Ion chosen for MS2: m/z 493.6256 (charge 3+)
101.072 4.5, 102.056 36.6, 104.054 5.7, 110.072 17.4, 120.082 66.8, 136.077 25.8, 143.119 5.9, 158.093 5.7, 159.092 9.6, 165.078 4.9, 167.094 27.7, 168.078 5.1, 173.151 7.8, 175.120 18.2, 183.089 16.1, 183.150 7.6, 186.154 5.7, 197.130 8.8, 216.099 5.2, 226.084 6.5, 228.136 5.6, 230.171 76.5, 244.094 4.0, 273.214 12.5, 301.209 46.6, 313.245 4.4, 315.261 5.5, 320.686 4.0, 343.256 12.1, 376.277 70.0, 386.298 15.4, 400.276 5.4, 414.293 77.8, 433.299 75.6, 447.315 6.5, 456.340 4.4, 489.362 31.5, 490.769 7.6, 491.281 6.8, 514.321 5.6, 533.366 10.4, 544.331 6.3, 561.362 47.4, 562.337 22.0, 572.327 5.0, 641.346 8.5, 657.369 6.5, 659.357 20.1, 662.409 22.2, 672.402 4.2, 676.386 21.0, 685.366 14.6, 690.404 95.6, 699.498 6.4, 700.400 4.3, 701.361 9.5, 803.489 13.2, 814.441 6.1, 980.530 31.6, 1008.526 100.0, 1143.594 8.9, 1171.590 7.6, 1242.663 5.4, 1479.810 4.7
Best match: (+229.16)-AIFELNEGK(+229.16) (prob. 99%)
PTMs: a TMT 6/10/11-plex tag on the N-terminus and a TMT 6/10/11-plex tag on K9; Chemical formula: C62[13C]8H113N13[15N]2O19; Calculated mass: 1477.8546 Da; Bonds covered: 8 of 8; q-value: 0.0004; Protein match: Ferric uptake regulation protein (fur, Q0K703); Residues: 77-85; Protein's organism: Cupriavidus necator; Residues whose order the peaks leave open: none
Explained peaks: 102.056 (E immonium), 120.082 (F immonium), 216.099 (internal-NE-CO), 226.084 (internal-NE-H2O), 228.136 (internal-LN), 230.171 (intact tag), 244.094 (internal-NE), 273.214 (a1), 301.209 (b1), 376.277 (y1), 386.298 (a2), 414.293 (b2), 433.299 (y2), 533.366 (a3), 544.331 (y3-H2O), 561.362 (b3), 562.337 (y3), 659.357 (y4-NH3), 662.409 (a4), 676.386 (y4), 690.404 (b4), 803.489 (b5)

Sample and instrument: The biological material was derived from Cupriavidus necator H16. Sample conditions: strain: H16; material: cells. Protease used: trypsin. What were the spectra measured on? Q Exactive. Fragments with a clear isotope pattern were recalculated as singly charged ions.